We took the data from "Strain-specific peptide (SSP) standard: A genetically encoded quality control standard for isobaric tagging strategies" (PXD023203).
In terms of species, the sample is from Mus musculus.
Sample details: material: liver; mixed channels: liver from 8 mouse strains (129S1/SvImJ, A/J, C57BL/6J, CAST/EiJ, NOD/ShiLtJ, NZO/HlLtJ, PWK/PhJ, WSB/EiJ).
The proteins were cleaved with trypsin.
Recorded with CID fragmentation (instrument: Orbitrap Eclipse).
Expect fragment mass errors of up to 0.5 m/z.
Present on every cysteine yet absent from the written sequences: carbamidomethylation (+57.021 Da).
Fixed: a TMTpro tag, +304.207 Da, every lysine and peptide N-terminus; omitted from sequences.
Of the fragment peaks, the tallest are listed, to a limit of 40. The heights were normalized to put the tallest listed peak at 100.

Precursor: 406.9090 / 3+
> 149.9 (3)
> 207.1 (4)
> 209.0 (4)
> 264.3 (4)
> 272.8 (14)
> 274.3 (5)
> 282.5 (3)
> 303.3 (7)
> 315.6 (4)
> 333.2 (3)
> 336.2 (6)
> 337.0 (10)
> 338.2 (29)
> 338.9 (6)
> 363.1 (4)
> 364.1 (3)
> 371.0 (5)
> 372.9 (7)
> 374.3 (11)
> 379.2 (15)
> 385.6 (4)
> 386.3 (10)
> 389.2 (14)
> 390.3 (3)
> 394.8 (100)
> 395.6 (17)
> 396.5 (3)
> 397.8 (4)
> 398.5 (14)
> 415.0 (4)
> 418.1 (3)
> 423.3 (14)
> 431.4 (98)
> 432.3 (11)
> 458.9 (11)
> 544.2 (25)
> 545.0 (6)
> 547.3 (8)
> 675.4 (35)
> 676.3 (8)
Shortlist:
  LEQLGAQR (almost certain, 99%)
Calculated monoisotopic mass: 1217.7053 Da; Share of listed intensity explained: 65%; Bond coverage: 5 of 7; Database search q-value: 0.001; From protein: NADPH--cytochrome P450 reductase (Por, P37040); Order not shown by the fragments: L1-E2, Q7-R8
Peaks accounted for:
> 149.9 (3) [none]
> 207.1 (4) [none]
> 209.0 (4) [none]
> 264.3 (4) [none]
> 272.8 (14) [y5(2+)]
> 274.3 (5) [none]
> 282.5 (3) [none]
> 303.3 (7) [y2]
> 315.6 (4) [none]
> 333.2 (3) [none]
> 336.2 (6) [none]
> 337.0 (10) [y6(2+)]
> 338.2 (29) [none]
> 338.9 (6) [none]
> 363.1 (4) [none]
> 364.1 (3) [none]
> 371.0 (5) [none]
> 372.9 (7) [none]
> 374.3 (11) [y3]
> 379.2 (15) [none]
> 385.6 (4) [none]
> 386.3 (10) [none]
> 389.2 (14) [none]
> 390.3 (3) [none]
> 394.8 (100) [b4(2+)]
> 395.6 (17) [none]
> 396.5 (3) [none]
> 397.8 (4) [none]
> 398.5 (14) [none]
> 415.0 (4) [none]
> 418.1 (3) [none]
> 423.3 (14) [b5(2+)]
> 431.4 (98) [y4]
> 432.3 (11) [y4+i]
> 458.9 (11) [b6(2+)]
> 544.2 (25) [y5]
> 545.0 (6) [none]
> 547.3 (8) [b2]
> 675.4 (35) [b3]
> 676.3 (8) [b3+i]